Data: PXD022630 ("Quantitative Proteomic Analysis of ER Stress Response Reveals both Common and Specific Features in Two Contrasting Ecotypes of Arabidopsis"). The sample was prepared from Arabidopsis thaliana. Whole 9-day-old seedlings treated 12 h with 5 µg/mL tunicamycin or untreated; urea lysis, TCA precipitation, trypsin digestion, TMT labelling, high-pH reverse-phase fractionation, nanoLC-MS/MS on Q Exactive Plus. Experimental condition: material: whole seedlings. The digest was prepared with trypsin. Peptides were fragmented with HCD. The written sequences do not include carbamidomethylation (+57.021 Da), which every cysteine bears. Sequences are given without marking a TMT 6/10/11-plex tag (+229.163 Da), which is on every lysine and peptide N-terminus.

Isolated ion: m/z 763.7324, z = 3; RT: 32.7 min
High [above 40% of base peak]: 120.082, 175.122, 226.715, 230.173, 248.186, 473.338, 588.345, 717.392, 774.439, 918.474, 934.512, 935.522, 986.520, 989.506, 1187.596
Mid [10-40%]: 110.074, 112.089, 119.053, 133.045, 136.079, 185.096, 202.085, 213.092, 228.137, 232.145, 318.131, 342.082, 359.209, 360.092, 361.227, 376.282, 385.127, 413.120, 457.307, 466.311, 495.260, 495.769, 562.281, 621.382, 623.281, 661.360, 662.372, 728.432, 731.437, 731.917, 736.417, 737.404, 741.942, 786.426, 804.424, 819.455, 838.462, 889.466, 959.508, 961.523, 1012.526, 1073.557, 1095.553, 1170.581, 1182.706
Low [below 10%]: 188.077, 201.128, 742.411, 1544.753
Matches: {"GLGMESNAINSPDLVNICR": "99%"}
Mods: only the fixed ones | Formula: C92[13C]4H162N27[15N]O32S2 | Precursor error: +13.0 ppm | Bond coverage: 14 of 18 | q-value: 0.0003 | Observed mass: 2288.175 Da
Marked peaks:
tag ion 230.17
y(1) 175.12
b(7) 918.47
y(8) 986.52
b(5) 717.39
y(10) 1187.60
b(4) 588.35
b(8) 989.51
y(6) 774.44
immonium C(cam) 133.05
b(6) 804.42
a(8) 961.52
b(3) 457.31
y(9) 1073.56
y(7) 889.47
y(4) 562.28
y(5) 661.36
y(10)-NH3 1170.58
y(5) 13C 662.37
y(2)-NH3 318.13
immonium R-NH3 112.09